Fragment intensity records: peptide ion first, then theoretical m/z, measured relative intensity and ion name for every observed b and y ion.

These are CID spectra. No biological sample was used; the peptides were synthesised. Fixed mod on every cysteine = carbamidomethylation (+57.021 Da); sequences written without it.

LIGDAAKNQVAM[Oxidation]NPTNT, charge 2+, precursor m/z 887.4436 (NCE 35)
* (1547.71, 10) [y15]
* (1540.78, 20) [b15]
* (1375.66, 60) [y13]
* (1342.68, 669) [b13]
* (1304.63, 70) [y12]
* (1233.59, 140) [y11]
* (1228.64, 519) [b12]
* (1105.49, 150) [y10]
* (1081.60, 340) [b11]
* (1010.56, 999) [b10]
* (991.45, 40) [y9]
* (911.49, 210) [b9]
* (863.39, 170) [y8]
* (830.90, 40) [y16^2]
* (827.91, 509) [b16^2]
* (783.44, 80) [b8]
* (774.36, 160) [y15^2]
* (770.89, 210) [b15^2]
* (764.32, 569) [y7]
* (745.85, 10) [y14^2]
* (720.37, 40) [b14^2]
* (693.29, 170) [y6]
* (688.34, 40) [y13^2]
* (671.84, 50) [b13^2]
* (669.39, 130) [b7]
* (546.25, 230) [y5]
* (541.30, 100) [b6]
* (470.26, 40) [b5]
* (432.21, 350) [y4]
* (399.22, 30) [b4]
* (335.16, 10) [y3]

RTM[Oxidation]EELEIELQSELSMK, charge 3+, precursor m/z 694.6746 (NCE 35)
* (1260.61, 40) [b10]
* (1177.61, 20) [y10]
* (1147.53, 190) [b9]
* (1064.53, 100) [y9]
* (1018.49, 140) [b8]
* (968.46, 270) [b16^2]
* (935.49, 210) [y8]
* (912.93, 30) [y15^2]
* (905.40, 210) [b7]
* (902.94, 360) [b15^2]
* (859.42, 999) [b14^2]
* (839.42, 10) [y14^2]
* (822.40, 330) [y7]
* (802.88, 290) [b13^2]
* (776.36, 80) [b6]
* (774.89, 20) [y13^2]
* (738.36, 260) [b12^2]
* (663.28, 190) [b5]
* (653.83, 60) [y11^2]
* (630.81, 390) [b10^2]
* (607.31, 200) [y5]
* (589.31, 110) [y10^2]
* (574.27, 699) [b9^2]
* (532.77, 40) [y9^2]
* (509.75, 170) [b8^2]
* (478.27, 130) [y4]
* (468.25, 70) [y8^2]
* (453.21, 40) [b7^2]
* (411.70, 10) [y7^2]
* (388.68, 20) [b6^2]
* (365.19, 410) [y3]
* (332.14, 10) [b5^2]
* (278.15, 60) [y2]
* (258.16, 20) [b2]

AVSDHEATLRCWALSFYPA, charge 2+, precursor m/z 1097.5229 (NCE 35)
* (1844.87, 20) [b16]
* (1610.77, 70) [b14]
* (1555.77, 10) [y13]
* (1497.69, 40) [b13]
* (1426.65, 30) [b12]
* (1270.60, 30) [y10]
* (1240.57, 10) [b11]
* (1080.54, 30) [b10]
* (1062.00, 60) [y18^2]
* (1053.00, 140) [b18^2]
* (1012.47, 20) [y17^2]
* (1004.47, 999) [b17^2]
* (968.95, 20) [y16^2]
* (954.47, 20) [y8]
* (924.44, 40) [b9]
* (922.94, 190) [b16^2]
* (911.44, 40) [y15^2]
* (849.41, 80) [b15^2]
* (811.36, 10) [b8]
* (805.89, 100) [b14^2]
* (778.39, 30) [y13^2]
* (768.39, 10) [y7]
* (749.35, 50) [b13^2]
* (713.83, 20) [b12^2]
* (710.31, 20) [b7]
* (639.27, 10) [b6]

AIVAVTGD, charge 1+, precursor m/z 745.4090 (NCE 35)
* (612.37, 629) [b7]
* (561.29, 180) [y6]
* (555.35, 899) [b6]
* (462.22, 220) [y5]
* (454.30, 999) [b5]
* (391.18, 110) [y4]
* (355.23, 519) [b4]
* (292.11, 70) [y3]
* (284.20, 120) [b3]

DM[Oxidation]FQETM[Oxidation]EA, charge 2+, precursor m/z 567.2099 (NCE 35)
* (1044.36, 48) [b8]
* (915.32, 444) [b7]
* (871.35, 48) [y7]
* (768.29, 301) [b6]
* (724.28, 159) [y6]
* (667.24, 999) [b5]
* (596.22, 317) [y5]
* (538.20, 555) [b4]
* (467.18, 809) [y4]
* (410.14, 159) [b3]
* (366.13, 254) [y3]
* (263.07, 111) [b2]
* (219.10, 95) [y2]

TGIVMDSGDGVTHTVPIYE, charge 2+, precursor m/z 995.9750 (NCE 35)
* (1680.83, 64) [b17]
* (1620.72, 32) [y15]
* (1489.68, 53) [y14]
* (1470.69, 999) [b15]
* (1374.65, 64) [y13]
* (1371.62, 42) [b14]
* (1287.62, 32) [y12]
* (1270.57, 21) [b13]
* (1230.60, 21) [y11]
* (1133.51, 32) [b12]
* (1115.57, 64) [y10]
* (1032.47, 32) [b11]
* (959.48, 74) [y8]
* (945.45, 11) [y18^2]
* (933.40, 11) [b10]
* (922.45, 330) [b18^2]
* (916.94, 21) [y17^2]
* (876.38, 42) [b9]
* (860.40, 42) [y16^2]
* (858.44, 64) [y7]
* (840.92, 85) [b17^2]
* (810.86, 21) [y15^2]
* (784.37, 42) [b16^2]
* (761.35, 21) [b8]
* (735.85, 74) [b15^2]
* (721.38, 21) [y6]
* (704.33, 11) [b7]
* (686.31, 32) [b14^2]
* (620.33, 21) [y5]
* (617.30, 32) [b6]
* (521.26, 638) [y4]
* (502.27, 21) [b5]
* (371.23, 11) [b4]
* (311.12, 106) [y2]

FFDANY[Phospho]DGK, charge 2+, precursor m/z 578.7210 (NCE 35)
* (1010.33, 20) [b8]
* (1009.37, 40) [y8]
* (953.31, 120) [b7]
* (862.30, 999) [y7]
* (838.28, 20) [b6]
* (747.27, 240) [y6]
* (676.23, 160) [y5]
* (595.25, 20) [b5]
* (562.19, 90) [y4]
* (505.19, 80) [y8^2]
* (481.21, 40) [b4]
* (431.65, 20) [y7^2]
* (410.17, 180) [b3]
* (319.16, 40) [y3]
* (295.14, 200) [b2]
* (204.13, 40) [y2]

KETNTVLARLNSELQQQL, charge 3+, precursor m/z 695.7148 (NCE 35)
* (979.02, 90) [y17^2]
* (977.52, 230) [b17^2]
* (959.48, 10) [y8]
* (914.50, 110) [y16^2]
* (913.49, 609) [b16^2]
* (863.98, 10) [y15^2]
* (857.47, 20) [b8]
* (849.46, 999) [b15^2]
* (845.44, 30) [y7]
* (786.44, 120) [b7]
* (785.43, 500) [b14^2]
* (758.40, 20) [y6]
* (756.43, 40) [y13^2]
* (728.89, 190) [b13^2]
* (706.90, 10) [y12^2]
* (673.35, 30) [b6]
* (664.37, 100) [b12^2]
* (650.35, 10) [y11^2]
* (629.36, 90) [y5]
* (620.85, 110) [b11^2]
* (614.84, 80) [y10^2]
* (574.28, 20) [b5]
* (563.83, 40) [b10^2]
* (516.28, 40) [y4]
* (507.29, 40) [b9^2]
* (388.22, 50) [y3]
* (260.16, 30) [y2]

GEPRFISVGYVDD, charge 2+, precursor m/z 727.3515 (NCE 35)
* (1267.63, 70) [y11]
* (1205.63, 230) [b11]
* (1170.58, 20) [y10]
* (1106.56, 579) [b10]
* (1014.48, 60) [y9]
* (943.50, 130) [b9]
* (886.48, 999) [b8]
* (867.41, 40) [y8]
* (787.41, 290) [b7]
* (754.33, 380) [y7]
* (700.38, 789) [b6]
* (698.84, 200) [y12^2]
* (667.29, 759) [y6]
* (660.83, 350) [b12^2]
* (634.32, 759) [y11^2]
* (603.32, 589) [b11^2]
* (587.29, 80) [b5]
* (568.22, 509) [y5]
* (553.79, 380) [b10^2]
* (511.20, 100) [y4]
* (472.25, 20) [b9^2]
* (443.74, 30) [b8^2]
* (440.23, 50) [b4]
* (348.14, 170) [y3]
* (249.07, 90) [y2]

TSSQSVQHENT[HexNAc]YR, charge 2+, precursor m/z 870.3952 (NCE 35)
* (1565.67, 100) [b12]
* (1402.61, 60) [b11]
* (1336.61, 30) [y9]
* (1249.58, 110) [y8]
* (1150.51, 699) [y7]
* (1098.48, 140) [b10]
* (1022.45, 420) [y6]
* (984.44, 400) [b9]
* (885.39, 50) [y5]
* (855.40, 390) [b8]
* (819.87, 210) [y12^2]
* (783.34, 30) [b12^2]
* (776.36, 999) [y11^2]
* (756.35, 340) [y4]
* (718.34, 120) [b7]
* (668.81, 50) [y9^2]
* (642.31, 120) [y3]
* (625.29, 20) [y8^2]
* (590.28, 20) [b6]
* (491.21, 140) [b5]
* (404.18, 20) [b4]
* (338.18, 100) [y2]
* (276.12, 30) [b3]

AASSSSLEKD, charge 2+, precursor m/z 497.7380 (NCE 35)
* (861.43, 318) [b9]
* (852.39, 999) [y8]
* (765.36, 636) [y7]
* (733.34, 726) [b8]
* (678.33, 318) [y6]
* (604.29, 91) [b7]
* (591.30, 272) [y5]
* (504.27, 45) [y4]
* (491.21, 454) [b6]
* (462.22, 363) [y9^2]
* (431.22, 681) [b9^2]
* (426.70, 545) [y8^2]
* (404.18, 91) [b5]
* (391.18, 182) [y3]
* (383.18, 272) [y7^2]
* (262.14, 454) [y2]
* (230.11, 136) [b3]

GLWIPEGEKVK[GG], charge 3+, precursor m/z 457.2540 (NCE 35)
* (900.48, 100) [y7]
* (674.38, 60) [y5]
* (656.87, 130) [y10^2]
* (600.32, 999) [y9^2]
* (555.30, 10) [b10^2]
* (507.28, 589) [y8^2]
* (488.32, 30) [y3]
* (470.28, 90) [b4]
* (450.74, 440) [y7^2]
* (360.22, 10) [y2]
* (357.19, 280) [b3]
* (337.70, 20) [y5^2]
* (261.16, 30) [y1]
* (171.11, 120) [b2]

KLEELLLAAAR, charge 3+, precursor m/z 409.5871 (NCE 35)
* (839.52, 110) [b7]
* (727.48, 290) [y7]
* (726.44, 659) [b6]
* (614.40, 120) [y6]
* (613.36, 300) [b5]
* (526.82, 10) [b10^2]
* (501.31, 509) [y5]
* (500.27, 70) [b4]
* (493.29, 20) [y9^2]
* (491.30, 170) [b9^2]
* (455.78, 589) [b8^2]
* (428.77, 20) [y8^2]
* (420.27, 420) [b7^2]
* (388.23, 999) [y4]
* (371.23, 100) [b3]
* (363.72, 450) [b6^2]
* (317.19, 569) [y3]
* (307.70, 90) [y6^2]
* (307.18, 20) [b5^2]
* (251.16, 559) [y5^2]
* (246.16, 150) [y2]
* (242.19, 10) [b2]
* (194.62, 130) [y4^2]
* (175.12, 40) [y1]